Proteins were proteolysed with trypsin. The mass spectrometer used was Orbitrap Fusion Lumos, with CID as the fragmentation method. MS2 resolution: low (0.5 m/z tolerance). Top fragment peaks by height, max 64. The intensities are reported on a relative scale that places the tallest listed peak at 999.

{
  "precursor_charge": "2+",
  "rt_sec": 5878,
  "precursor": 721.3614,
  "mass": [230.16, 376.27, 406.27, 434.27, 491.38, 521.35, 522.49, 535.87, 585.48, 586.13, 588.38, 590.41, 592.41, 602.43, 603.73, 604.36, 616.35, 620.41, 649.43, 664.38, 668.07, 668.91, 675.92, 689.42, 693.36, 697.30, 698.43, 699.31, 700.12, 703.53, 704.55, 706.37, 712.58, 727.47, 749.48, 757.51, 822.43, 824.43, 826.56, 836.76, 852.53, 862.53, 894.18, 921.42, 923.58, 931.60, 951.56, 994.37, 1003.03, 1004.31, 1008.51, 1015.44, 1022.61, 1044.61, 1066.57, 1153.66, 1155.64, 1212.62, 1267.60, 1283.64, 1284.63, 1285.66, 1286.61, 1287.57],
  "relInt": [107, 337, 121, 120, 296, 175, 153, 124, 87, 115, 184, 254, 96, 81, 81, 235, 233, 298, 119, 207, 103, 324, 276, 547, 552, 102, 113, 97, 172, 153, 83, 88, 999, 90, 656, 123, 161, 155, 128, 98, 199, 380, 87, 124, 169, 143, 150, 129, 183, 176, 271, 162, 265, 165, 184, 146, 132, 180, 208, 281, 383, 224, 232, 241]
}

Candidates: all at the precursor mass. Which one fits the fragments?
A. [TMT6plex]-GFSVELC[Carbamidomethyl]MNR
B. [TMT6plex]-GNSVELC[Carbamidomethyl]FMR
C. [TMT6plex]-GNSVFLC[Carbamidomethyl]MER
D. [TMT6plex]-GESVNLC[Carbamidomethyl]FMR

Option A: [TMT6plex]-GFSVELC[Carbamidomethyl]MNR.

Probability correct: 99%
Assigned peaks:
- 406.27: a2
- 434.27: b2
- 521.35: b3
- 592.41: a4
- 602.43: b4-H2O
- 620.41: b4
- 693.36: y5
- 712.58: p-H2O²⁺
- 749.48: b5
- 822.43: y6
- 862.53: b6
- 921.42: y7
- 1008.51: y8
- 1022.61: b7
- 1153.66: b8
- 1155.64: y9
- 1267.60: b9